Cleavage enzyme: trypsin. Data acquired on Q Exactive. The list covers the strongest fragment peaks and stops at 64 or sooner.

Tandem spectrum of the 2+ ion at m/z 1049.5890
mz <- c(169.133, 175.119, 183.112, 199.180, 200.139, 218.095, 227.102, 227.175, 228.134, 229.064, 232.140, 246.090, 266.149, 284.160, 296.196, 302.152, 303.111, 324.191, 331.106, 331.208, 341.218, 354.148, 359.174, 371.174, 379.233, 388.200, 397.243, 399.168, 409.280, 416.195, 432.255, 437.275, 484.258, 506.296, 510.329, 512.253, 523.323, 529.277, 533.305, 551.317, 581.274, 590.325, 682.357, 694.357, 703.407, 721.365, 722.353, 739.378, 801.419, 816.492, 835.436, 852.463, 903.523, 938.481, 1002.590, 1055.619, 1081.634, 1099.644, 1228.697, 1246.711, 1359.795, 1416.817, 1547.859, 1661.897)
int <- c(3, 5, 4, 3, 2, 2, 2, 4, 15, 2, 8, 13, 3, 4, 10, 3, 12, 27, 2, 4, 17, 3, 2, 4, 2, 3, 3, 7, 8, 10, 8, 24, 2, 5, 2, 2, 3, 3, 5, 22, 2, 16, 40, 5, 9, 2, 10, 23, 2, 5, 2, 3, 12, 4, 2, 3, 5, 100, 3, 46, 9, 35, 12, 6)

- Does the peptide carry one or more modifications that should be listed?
  Yes: cyclisation to pyroglutamate on the N-terminus.

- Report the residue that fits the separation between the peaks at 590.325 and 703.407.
  With a residue mass of 113.084, leucine or isoleucine (L/I) matches the gap of 113.082.

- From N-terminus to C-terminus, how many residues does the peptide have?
  Residues: 20.

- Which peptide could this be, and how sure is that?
  (pyro)-QVILNMGLFPVSLLGTTVGR (confidence 99%)

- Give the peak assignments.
  175.119 [y1], 232.140 [y2], 331.208 [y3], 432.255 [y4], 533.305 [y5], 590.325 [y6], 703.407 [y7], 816.492 [y8], 903.523 [y9], 1002.590 [y10], 1099.644 [y11], 1246.711 [y12], 1359.795 [y13], 1416.817 [y14], 1547.859 [y15], 1661.897 [y16], 324.191 [b3], 437.275 [b4], 551.317 [b5], 682.357 [b6], 739.378 [b7], 852.463 [b8], 1081.634 [y11-18], 1228.697 [y12-18], 721.365 [b7-18], 722.353 [b7-17], 835.436 [b8-17], 183.112 [a2], 296.196 [a3], 409.280 [a4], 523.323 [a5], 199.180 [int IL-28], 200.139 [int LN-28], 218.095 [int NM-28], 227.175 [int IL], 228.134 [int LN], 246.090 [int NM], 266.149 [int PVS-18], 284.160 [int PVS], 302.152 [int MGL], 303.111 [int NMG], 341.218 [int ILN], 359.174 [int LNM], 397.243 [int PVSL], 416.195 [int LNMG], 510.329 [int PVSLL]